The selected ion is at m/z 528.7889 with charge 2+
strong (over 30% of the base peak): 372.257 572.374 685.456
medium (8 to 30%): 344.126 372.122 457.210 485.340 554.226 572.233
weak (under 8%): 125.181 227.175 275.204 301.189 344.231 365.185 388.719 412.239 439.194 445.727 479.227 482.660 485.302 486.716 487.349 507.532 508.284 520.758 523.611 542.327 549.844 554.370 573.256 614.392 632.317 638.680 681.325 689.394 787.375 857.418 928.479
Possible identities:
* C[Pyro-carbamidomethyl]DLISIPKK - favoured, 70%
* something unlisted - outside chance, 30%
Labelled peaks: 572.37 (y5), 372.26 (y3), 685.46 (y6), 485.34 (y4), 344.13 (a3), 572.23 (b5), 554.23 (b5-H2O), 372.12 (b3), 275.20 (y2), 227.18 (internal LI)

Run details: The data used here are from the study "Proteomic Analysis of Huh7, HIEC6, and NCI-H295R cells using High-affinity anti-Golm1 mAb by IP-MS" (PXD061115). Species of origin: Homo sapiens. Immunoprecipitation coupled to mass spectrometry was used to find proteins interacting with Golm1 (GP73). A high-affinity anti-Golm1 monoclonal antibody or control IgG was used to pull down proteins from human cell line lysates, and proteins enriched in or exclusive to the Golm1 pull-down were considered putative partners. Conditions of this sample: strain: HIEC-6; treatment: control IgG pull-down; extract: immunoprecipitation. The peptides result from digestion with trypsin. Instrument: Bruker Daltonics timsTOF series.